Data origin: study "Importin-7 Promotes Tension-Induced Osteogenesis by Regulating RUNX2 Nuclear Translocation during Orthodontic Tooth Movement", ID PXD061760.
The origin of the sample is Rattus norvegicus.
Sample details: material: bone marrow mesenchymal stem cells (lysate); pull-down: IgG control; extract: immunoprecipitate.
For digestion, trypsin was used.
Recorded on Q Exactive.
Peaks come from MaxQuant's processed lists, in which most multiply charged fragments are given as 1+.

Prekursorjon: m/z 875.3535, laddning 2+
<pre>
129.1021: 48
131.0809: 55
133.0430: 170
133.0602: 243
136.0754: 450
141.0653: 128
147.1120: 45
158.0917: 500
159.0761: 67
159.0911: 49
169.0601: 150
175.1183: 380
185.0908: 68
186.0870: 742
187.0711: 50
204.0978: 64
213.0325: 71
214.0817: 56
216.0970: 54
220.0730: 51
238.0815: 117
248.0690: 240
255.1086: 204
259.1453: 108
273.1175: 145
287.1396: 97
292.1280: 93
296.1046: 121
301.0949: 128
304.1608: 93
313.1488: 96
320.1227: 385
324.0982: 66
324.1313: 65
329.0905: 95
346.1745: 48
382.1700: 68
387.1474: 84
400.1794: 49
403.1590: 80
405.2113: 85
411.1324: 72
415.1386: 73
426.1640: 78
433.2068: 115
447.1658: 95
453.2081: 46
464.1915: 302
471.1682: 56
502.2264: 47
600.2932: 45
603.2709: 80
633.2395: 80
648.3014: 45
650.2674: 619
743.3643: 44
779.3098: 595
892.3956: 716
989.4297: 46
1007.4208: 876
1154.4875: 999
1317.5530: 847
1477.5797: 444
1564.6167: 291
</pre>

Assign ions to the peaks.
1154.4875 -> y8; 1007.4208 -> y7; 1317.5530 -> y9; 186.0870 -> b2; 892.3956 -> y6; 650.2674 -> y4; 779.3098 -> y5; 158.0917 -> a2; 136.0754 -> imm. Y; 1477.5797 -> y10; 175.1183 -> y1; 464.1915 -> y3; 1564.6167 -> y11; 248.0690 -> int(SC(cam)); 255.1086 -> b3-H2O; 133.0430 -> imm. C(cam); 169.0601 -> b2-NH3; 273.1175 -> b3; 141.0653 -> int(AS-H2O); 296.1046 -> int(C(cam)Y-CO); 447.1658 -> y3-NH3; 304.1608 -> y2; 633.2395 -> y4-NH3; 426.1640 -> int(YFD); 415.1386 -> b4-H2O; 411.1324 -> int(SC(cam)Y); 159.0761 -> int(AS); 324.0982 -> int(C(cam)Y); 471.1682 -> int(C(cam)YF); 131.0809 -> int(AS-CO); 220.0730 -> int(SC(cam)-CO); 159.0911 -> imm. W

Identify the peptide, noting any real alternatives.
NASC(cam)YFDIEWC(cam)ER (99%)

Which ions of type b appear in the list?
b2 and b3.

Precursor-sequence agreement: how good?
Calculated m/z: 875.3534; error: +0.1 ppm.

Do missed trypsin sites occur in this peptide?
Count: 0.